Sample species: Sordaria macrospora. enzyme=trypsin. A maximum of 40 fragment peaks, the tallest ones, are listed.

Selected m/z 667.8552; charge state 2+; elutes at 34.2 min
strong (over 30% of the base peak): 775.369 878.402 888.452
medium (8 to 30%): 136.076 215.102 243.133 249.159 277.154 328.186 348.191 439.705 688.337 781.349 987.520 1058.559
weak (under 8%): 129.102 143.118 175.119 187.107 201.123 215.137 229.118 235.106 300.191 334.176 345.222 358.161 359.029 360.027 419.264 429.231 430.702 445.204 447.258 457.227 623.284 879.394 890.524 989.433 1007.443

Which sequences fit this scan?
1) LYAVISSRPGQSG | 99%

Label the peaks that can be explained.
* 888.452 = y9
* 775.369 = y8
* 1058.559 = y11
* 348.191 = b3
* 277.154 = b2
* 249.159 = a2
* 987.520 = y10
* 136.076 = Y immonium
* 688.337 = y7
* 445.204 = y5
* 447.258 = b4
* 419.264 = a4
* 201.123 = int. IS
* 334.176 = int. YAV
* 300.191 = int. VIS
* 235.106 = int. YA

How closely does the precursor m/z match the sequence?
Error -2.4 ppm vs. calculated m/z 667.8568.

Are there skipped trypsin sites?
No missed sites.

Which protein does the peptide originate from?
40S ribosomal protein S8 (SMACR_06264, A0A8S8ZEW7), residues 169 to 181.